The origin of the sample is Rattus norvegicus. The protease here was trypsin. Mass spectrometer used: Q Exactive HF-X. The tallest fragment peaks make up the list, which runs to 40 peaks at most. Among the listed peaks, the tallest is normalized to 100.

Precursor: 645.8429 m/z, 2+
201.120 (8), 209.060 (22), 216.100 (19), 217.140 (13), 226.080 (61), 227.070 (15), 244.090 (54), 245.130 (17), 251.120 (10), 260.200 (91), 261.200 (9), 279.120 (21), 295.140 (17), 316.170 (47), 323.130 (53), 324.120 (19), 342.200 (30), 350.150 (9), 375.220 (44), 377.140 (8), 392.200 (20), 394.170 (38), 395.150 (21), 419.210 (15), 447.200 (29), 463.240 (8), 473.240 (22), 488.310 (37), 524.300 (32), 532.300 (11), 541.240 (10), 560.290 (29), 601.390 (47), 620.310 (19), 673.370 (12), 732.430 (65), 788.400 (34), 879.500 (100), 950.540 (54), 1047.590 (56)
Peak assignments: 260.200 y2, 375.220 y3, 488.310 y4, 601.390 y5, 732.430 y6, 879.500 y7, 950.540 y8, 1047.590 y9, 524.300 y9^2+, 244.090 b2, 226.080 b2-H2O, 227.070 b2-NH3, 323.130 b3-H2O, 324.120 b3-NH3, 394.170 b4-H2O, 395.150 b4-NH3, 541.240 b5-H2O, 216.100 a2, 245.130 ML internal, 342.200 LLD internal, 350.150 AFM internal, 392.200 FML internal, 463.240 AFML internal, 473.240 MLLD internal, 560.290 PAFML internal, 673.370 PAFMLL internal
Putative peptide: ENPAFMLLDLK, 99%
PTMs: none
Formula: C59H95N13O17S
Error: +1.8 ppm
Order not shown by the fragments: E1-N2, L10-K11